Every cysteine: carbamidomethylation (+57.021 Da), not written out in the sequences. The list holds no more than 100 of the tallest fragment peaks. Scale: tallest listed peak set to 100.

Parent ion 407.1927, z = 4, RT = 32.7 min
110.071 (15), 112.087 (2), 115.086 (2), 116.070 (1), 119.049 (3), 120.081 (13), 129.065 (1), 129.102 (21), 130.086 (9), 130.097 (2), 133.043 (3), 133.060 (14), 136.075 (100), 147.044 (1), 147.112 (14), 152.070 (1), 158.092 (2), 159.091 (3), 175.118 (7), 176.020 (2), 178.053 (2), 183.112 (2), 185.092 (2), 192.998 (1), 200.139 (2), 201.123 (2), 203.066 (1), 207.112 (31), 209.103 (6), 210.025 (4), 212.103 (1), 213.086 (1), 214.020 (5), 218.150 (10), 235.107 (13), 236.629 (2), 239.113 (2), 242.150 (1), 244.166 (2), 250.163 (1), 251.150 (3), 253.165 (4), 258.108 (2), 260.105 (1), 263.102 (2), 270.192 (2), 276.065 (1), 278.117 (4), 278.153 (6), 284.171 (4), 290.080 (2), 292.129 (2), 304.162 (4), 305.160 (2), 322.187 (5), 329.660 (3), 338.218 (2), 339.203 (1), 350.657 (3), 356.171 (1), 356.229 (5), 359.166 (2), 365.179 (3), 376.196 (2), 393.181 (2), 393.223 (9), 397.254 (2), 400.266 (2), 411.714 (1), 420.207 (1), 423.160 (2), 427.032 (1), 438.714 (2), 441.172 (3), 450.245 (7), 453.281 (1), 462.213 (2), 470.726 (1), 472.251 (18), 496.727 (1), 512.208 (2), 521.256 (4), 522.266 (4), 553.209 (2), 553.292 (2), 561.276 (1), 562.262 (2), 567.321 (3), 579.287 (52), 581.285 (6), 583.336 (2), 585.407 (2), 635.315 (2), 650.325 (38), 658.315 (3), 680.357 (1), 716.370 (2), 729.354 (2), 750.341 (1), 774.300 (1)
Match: LRSDYDFAHTSDAK, probability 0.99
Molecular formula: C70H104N20O25
Monoisotopic mass: 1624.7481 Da
Precursor mass error: -4.0 ppm
Explained intensity: 43%
Cleavages seen: 10 of 13
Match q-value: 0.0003
Neutral mass: 1624.742 Da
Residues whose order the peaks leave open: L1-R2, S3-D4, S11-D12
Ion assignments: 136.075 (imm(Y)); 129.102 (y1-H2O+); 472.251 (b4+); 110.071 (imm(H)); 147.112 (y1+); 120.081 (imm(F)); 218.150 (y2+); 130.086 (y1-NH3+); 253.165 (b2-NH3+); 521.256 (y5+); 658.315 (y6+); 365.179 (y7++); 441.172 (HTSD internal); 329.660 (y6++); 729.354 (y7+); 635.315 (b5+); 200.139 (y2-H2O+); 270.192 (b2+); 112.087 (imm(R-NH3)); 359.166 (RSD internal); 236.629 (b4++); 438.714 (y8++); 201.123 (y2-NH3+); 356.171 (y7-H2O++); 420.207 (y4+); 750.341 (b6+)

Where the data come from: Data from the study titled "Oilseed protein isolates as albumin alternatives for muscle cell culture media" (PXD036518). Experimental condition: organism: Brassica napus; material: rapeseed protein isolate; extract: alkaline extraction, acid precipitation, soluble at pH 7.2, ultrafiltration 3 kDa. Digestion enzyme: trypsin. The measurements used Orbitrap Exploris 480 as the mass spectrometer and HCD for fragmentation.